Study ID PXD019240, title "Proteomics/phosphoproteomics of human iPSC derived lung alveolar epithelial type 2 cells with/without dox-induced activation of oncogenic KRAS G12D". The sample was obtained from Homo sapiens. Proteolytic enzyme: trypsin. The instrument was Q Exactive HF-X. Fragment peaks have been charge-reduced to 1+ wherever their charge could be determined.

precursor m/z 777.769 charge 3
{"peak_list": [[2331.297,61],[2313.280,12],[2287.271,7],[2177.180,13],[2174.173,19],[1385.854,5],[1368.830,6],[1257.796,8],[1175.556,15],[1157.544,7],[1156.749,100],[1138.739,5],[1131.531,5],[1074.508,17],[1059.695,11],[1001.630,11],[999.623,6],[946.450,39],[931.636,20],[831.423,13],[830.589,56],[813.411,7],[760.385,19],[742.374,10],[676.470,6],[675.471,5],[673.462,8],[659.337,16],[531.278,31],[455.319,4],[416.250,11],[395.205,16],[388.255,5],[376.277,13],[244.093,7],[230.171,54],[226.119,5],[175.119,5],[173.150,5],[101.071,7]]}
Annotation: 376.277 -> y1 +K(tmt) | 830.589 -> y3 +PK(tmt) | 931.636 -> y4 +T | 1059.695 -> y6 +GA | 1156.749 -> y7 +P | 1257.796 -> y8 +T | 1385.854 -> y9 +Q | 416.250 -> b1 +(tmt)-W | 531.278 -> b2 +D | 659.337 -> b3 +Q | 760.385 -> b4 +T | 831.423 -> b5 +A | 946.450 -> b6 +D | 1074.508 -> b7 +Q | 1175.556 -> b8 +T | 1138.739 -> y7-H2O | 1368.830 -> y9-NH3 | 742.374 -> b4-H2O | 813.411 -> b5-H2O | 1157.544 -> b8-H2O | 388.255 -> a1 | 2331.297 -> p | 226.119 -> internal PGA | 244.093 -> internal DQ | 455.319 -> internal PK(tmt) | 101.071 -> imm Q | 230.171 -> intact tag
Peptide call: (tmt)-WDQTADQTPGATPK(tmt)K(tmt)
Estimated confidence: 0.99
Not ruled out: -
Modifications: a TMT 6/10/11-plex tag on the N-terminus, a TMT 6/10/11-plex tag on K14 and a TMT 6/10/11-plex tag on K15
Calculated monoisotopic mass: 2330.2839 Da
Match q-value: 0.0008
From protein: Splicing factor 3B subunit 1 (SF3B1, O75533)
Location: 200-214
Neutral mass: 2330.285 Da